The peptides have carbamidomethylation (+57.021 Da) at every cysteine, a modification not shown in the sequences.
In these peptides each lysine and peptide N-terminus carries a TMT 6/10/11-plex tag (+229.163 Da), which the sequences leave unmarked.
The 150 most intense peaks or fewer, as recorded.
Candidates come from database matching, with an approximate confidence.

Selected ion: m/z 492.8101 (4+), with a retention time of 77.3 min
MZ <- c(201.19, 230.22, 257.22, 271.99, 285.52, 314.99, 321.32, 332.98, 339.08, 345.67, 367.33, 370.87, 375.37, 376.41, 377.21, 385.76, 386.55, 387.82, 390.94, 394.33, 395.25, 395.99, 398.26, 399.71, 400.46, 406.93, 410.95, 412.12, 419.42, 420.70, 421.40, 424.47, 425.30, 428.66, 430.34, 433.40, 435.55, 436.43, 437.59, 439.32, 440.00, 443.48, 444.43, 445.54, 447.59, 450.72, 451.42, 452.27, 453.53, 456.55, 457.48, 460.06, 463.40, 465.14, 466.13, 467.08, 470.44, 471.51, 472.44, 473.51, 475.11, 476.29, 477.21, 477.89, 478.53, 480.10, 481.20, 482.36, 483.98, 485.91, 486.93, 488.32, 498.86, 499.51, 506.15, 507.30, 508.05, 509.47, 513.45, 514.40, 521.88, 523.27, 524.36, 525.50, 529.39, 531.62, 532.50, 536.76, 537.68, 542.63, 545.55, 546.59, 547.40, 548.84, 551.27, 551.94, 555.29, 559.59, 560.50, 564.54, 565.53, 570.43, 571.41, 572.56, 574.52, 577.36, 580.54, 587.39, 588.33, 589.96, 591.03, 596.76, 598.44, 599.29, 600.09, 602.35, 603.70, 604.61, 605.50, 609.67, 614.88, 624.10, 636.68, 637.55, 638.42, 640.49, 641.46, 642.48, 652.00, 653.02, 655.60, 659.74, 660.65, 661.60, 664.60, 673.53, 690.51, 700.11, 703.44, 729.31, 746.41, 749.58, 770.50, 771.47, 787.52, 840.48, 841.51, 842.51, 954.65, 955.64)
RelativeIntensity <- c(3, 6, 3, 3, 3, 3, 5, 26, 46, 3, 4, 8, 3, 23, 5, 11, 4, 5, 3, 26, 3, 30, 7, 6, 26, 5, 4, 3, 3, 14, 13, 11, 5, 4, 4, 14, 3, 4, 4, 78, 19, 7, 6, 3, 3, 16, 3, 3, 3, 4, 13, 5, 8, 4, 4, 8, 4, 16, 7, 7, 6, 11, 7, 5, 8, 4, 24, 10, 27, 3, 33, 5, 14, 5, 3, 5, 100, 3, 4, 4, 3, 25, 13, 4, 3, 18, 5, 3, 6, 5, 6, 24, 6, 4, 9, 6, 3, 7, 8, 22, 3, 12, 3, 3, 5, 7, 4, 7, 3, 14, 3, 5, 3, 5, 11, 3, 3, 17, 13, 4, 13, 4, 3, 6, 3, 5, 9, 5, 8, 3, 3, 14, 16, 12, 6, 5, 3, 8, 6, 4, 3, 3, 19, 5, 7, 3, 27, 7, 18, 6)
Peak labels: 376.41 is y1+, 395.99 is y3++, 439.32 is y4++, 508.05 is y5++, 564.54 is y6++, 600.09 is y7++, 700.11 is y9++, 471.51 is b2+, 570.43 is b3+, 641.46 is b4+, 770.50 is b5+, 841.51 is b6+, 421.40 is b6++, 954.65 is b7+, 546.59 is b8++, 589.96 is b9++, 377.21 is y1+ 13C, 571.41 is b3+ 13C, 642.48 is b4+ 13C, 771.47 is b5+ 13C, 842.51 is b6+ 13C, 955.64 is b7+ 13C
Call: QLVAEAIHSGKK
How sure: almost certain, 99%
Mods: only the fixed ones
Calculated monoisotopic mass: 1967.2136 Da
Intensity explained: 33%
Cleavages seen: 9 of 11
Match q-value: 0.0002
Protein match: Kanadaptin (SLC4A1AP, Q9BWU0)
Organism: Homo sapiens
Residues the ladder does not order: Q1-L2, G10-K11

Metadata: Sample from Homo sapiens. Enzymatic digestion was performed using trypsin. Setup: Orbitrap Fusion Lumos, CID. Fragment m/z values are accurate only to about 0.5.